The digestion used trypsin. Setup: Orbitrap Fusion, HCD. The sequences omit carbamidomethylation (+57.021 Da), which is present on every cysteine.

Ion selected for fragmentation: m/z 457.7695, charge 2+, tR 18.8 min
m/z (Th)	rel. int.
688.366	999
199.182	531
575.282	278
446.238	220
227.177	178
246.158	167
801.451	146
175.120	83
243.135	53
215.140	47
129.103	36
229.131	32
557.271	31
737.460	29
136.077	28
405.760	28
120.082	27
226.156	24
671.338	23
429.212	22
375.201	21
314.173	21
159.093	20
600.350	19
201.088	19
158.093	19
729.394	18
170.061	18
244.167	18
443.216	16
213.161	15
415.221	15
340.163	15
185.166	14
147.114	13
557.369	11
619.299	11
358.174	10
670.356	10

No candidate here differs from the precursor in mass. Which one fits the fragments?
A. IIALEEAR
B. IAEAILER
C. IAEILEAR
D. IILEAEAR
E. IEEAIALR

The answer is D. Count of matched b and y ions: 6 for A, 3 for B, 5 for C, 8 for D and 4 for E.

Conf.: firm
Identified fragments:
- y6, 688.37
- a2, 199.18
- y5, 575.28
- y4, 446.24
- b2, 227.18
- y2, 246.16
- y7, 801.45
- y1, 175.12
- int LE, 243.14
- int LE-28, 215.14
- y2-17, 229.13
- y5-18, 557.27
- y6-17, 671.34
- y4-17, 429.21
- y3, 375.20
- int LEA, 314.17
- int EA, 201.09
- y1-17, 158.09
- int LEAE, 443.22
- y3-17, 358.17
- y6-18, 670.36